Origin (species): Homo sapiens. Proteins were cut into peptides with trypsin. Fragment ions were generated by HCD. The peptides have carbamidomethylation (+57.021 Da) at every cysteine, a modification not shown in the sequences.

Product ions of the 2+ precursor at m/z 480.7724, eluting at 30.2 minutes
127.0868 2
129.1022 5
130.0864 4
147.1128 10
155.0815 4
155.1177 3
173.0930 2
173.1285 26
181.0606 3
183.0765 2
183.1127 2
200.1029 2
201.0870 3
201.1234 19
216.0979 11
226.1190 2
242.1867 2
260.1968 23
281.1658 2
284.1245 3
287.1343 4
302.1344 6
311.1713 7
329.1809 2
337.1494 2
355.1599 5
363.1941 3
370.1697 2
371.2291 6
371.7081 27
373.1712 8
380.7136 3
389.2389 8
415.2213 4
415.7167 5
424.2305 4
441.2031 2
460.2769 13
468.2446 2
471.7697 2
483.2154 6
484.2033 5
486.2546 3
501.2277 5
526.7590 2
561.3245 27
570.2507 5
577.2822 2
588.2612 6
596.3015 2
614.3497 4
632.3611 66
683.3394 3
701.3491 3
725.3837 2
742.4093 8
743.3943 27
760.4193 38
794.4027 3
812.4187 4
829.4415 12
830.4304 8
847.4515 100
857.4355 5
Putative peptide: ISQATAQ(+0.98)IK - 99%
PTMs: deamidation on Q7
Theoretical neutral mass: 959.5288 Da
Mass error: +1.5 ppm
Matched intensity: 87%
Protein: Syntaxin-12 (STX12, Q86Y82)
Residues: 36-44
Protein's organism: Homo sapiens
Residues whose order the peaks leave open: none
Identified fragments: y1-H2O+ 129.1022 | y1-NH3+ 130.0864 | y1+ 147.1128 | AT-H2O internal 155.0815 | AT internal 173.0930 | a2+ 173.1285 | b2-H2O+ 183.1127 | QA internal 200.1029 | AQ(+0.98) internal 201.0870 | b2+ 201.1234 | SQ internal 216.0979 | y2-H2O+ 242.1867 | y2+ 260.1968 | y5++ 281.1658 | TAQ(+0.98)-H2O internal 284.1245 | SQA internal 287.1343 | TAQ(+0.98) internal 302.1344 | b3-H2O+ 311.1713 | b3+ 329.1809 | y3-H2O+ 371.2291 | y7-H2O++ 371.7081 | ATAQ(+0.98) internal 373.1712 | y7++ 380.7136 | y3+ 389.2389 | y8-H2O++ 415.2213 | y8-NH3++ 415.7167 | y8++ 424.2305 | y4+ 460.2769 | p-H2O++ 471.7697 | y5+ 561.3245 | y6-H2O+ 614.3497 | y6+ 632.3611 | b7-H2O+ 683.3394 | b7+ 701.3491 | y7-H2O+ 742.4093 | y7-NH3+ 743.3943 | y7+ 760.4193 | y8-H2O+ 829.4415 | y8-NH3+ 830.4304 | y8+ 847.4515